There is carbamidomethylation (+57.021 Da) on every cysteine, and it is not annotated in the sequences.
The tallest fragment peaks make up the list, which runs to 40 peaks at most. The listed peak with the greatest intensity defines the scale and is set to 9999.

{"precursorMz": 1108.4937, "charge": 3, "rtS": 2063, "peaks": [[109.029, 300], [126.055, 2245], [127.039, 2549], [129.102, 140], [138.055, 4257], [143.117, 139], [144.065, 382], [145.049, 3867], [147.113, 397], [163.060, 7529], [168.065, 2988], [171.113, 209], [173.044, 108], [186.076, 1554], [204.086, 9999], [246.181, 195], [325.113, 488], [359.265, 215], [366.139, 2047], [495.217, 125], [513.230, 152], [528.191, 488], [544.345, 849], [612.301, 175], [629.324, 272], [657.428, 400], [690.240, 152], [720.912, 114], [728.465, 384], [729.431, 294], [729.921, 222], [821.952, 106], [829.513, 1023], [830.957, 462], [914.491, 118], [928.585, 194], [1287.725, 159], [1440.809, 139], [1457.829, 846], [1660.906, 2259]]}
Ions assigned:
ion	m/z
y1 +K	147.113
y2 +V	246.181
y3 +L	359.265
y5 +GQ	544.345
y6 +L	657.428
y7 +A	728.465
y8 +T	829.513
y13	1287.725
b2 +VA	171.113
b7	629.324
b10 +TAL	914.491
y1-H2O	129.102
b7-NH3	612.301
a2	143.117
HexNAc fragment	138.055
HexNAc fragment	144.065
HexNAc-2H2O	168.065
HexNAc-H2O	186.076
HexNAc	204.086
HexHexNAc	366.139
Hex2HexNAc	528.191
Y1++	830.957
Y0	1457.829
Y1	1660.906
Top candidate: VASGSN(+1864.63)ITALGQLVK as its M+1 isotope
ID confidence: good
Competing matches: nothing close
Mods: an N-glycan of composition HexNAc2Hex9 on N6; Chemical formula: C133H228N20O76; Monoisotopic mass: 3321.4591 Da; Explained intensity: 62%; Bonds covered: 8 of 14; From protein: Brix domain-containing protein (PCOR1329_LOCUS19293, A0ABN9RF41); Position in protein: 194-208

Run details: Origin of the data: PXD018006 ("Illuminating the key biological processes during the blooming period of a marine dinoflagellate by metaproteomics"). Taxon: Prorocentrum donghaiense. Experimental condition: material: cells (field phytoplankton); setting: coastal sea, dinoflagellate bloom area; extract: tryptic peptides, high-pH reversed-phase fraction. Proteins were cut into peptides with trypsin. The instrument in this experiment was Q Exactive HF; ions were fragmented by HCD.